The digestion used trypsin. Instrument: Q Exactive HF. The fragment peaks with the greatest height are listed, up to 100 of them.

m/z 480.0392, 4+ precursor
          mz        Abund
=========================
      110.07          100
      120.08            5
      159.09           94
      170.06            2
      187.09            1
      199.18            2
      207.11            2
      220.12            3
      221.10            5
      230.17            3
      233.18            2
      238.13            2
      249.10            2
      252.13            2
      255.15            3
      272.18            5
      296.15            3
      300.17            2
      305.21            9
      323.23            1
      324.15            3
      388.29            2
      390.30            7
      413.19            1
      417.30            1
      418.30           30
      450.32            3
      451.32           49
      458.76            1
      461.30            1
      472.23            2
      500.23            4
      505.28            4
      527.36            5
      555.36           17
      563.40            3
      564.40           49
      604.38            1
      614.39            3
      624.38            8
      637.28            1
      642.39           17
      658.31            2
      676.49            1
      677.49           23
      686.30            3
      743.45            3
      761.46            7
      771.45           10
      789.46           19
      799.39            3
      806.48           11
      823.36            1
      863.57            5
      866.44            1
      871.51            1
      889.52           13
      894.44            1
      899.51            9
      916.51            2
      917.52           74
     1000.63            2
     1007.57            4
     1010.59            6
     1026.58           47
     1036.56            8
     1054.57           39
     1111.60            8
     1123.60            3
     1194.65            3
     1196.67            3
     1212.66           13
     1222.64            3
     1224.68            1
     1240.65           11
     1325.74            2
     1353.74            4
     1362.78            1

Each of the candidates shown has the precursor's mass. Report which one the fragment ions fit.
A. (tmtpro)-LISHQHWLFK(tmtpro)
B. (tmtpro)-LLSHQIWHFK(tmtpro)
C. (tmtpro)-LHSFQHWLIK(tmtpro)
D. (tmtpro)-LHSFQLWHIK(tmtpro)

The answer is C. Matching b and y ions: 2 for A, 2 for B, 14 for C and 10 for D.

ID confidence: 99%
What each peak is: 110.07 imm. H, 159.09 imm. W, 917.52 b5, 564.40 y2, 451.32 y1, 1026.58 a6, 1054.57 b6, 418.30 b1, 677.49 y3, 789.46 b4, 642.39 b3, 555.36 b2, 889.52 a5, 1212.66 a7, 1240.65 b7, 771.45 b4-H2O, 899.51 b5-H2O, 305.21 cleaved tag, 624.38 b3-H2O, 1036.56 b6-H2O, 761.46 a4, 390.30 a1, 527.36 a2, 863.57 y4, 272.18 int WL-CO, 120.08 imm. F, 1353.74 b8, 500.23 int HSFQ, 1222.64 b7-H2O, 614.39 a3, 324.15 int HW, 296.15 int HW-CO, 1000.63 y5, 300.17 int WL, 1325.74 a8, 1362.78 y8, 413.19 int FQH